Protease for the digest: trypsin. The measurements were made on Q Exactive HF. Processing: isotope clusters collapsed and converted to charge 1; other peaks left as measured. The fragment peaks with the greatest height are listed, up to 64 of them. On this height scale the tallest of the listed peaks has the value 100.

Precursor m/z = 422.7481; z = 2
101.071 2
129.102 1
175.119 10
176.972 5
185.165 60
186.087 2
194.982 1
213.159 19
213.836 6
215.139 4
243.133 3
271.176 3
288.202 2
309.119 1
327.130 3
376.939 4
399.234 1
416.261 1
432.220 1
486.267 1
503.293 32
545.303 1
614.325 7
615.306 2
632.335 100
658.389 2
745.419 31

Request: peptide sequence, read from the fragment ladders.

Precursor m/z 422.7481 at 2+ works out to 843.482 Da neutral mass.

y-ion ladder, read starting at the C-terminus, from H2O plus a proton (19.018):
y1 175.119: +156.101 = R
y2 288.202: +113.083 = L/I
y3 416.261: +128.059 = Q
y4 503.293: +87.032 = S
y5 632.335: +129.042 = E
y6 745.419: +113.084 = L/I
From the last y ion up to MH+: 99.07 = V

The peptide in the match is VLESQLR, at 843.481 Da by calculation. These steps cannot tell L from I.

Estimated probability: 0.99
Assigned peaks:
175.119 → y1 +R
288.202 → y2 +L
416.261 → y3 +Q
503.293 → y4 +S
632.335 → y5 +E
745.419 → y6 +L
213.159 → b2 +VL
271.176 → y2-NH3
399.234 → y3-NH3
486.267 → y4-NH3
614.325 → y5-H2O
615.306 → y5-NH3
185.165 → a2
215.139 → internal LE-CO
243.133 → internal LE
101.071 → Q immonium